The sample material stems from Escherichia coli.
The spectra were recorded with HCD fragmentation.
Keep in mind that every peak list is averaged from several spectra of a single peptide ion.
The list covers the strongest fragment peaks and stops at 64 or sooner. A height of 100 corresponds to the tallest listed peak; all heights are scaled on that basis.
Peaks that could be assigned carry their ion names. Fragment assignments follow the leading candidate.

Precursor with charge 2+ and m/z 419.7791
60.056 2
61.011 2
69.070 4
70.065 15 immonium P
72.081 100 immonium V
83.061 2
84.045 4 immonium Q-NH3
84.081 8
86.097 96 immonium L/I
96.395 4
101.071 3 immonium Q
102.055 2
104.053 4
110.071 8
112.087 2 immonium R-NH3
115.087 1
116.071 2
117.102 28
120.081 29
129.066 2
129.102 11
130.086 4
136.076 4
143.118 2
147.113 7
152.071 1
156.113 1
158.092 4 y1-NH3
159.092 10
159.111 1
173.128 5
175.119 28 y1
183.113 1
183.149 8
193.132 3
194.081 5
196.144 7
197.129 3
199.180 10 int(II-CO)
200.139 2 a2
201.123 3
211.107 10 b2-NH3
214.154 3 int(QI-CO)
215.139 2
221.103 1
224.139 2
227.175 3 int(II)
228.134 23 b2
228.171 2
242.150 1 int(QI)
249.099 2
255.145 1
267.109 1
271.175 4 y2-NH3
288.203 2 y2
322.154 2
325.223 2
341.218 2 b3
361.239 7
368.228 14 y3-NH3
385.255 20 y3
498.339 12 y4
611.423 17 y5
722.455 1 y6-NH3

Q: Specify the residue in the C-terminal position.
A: Arginine (R).

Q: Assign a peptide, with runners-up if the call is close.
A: VQIIPLR (prob. 99%)

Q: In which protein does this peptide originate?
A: UPF0053 protein YegH (yegH, P76389), residues 512 to 518.

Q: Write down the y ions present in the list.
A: y1, y2, y3, y4 and y5.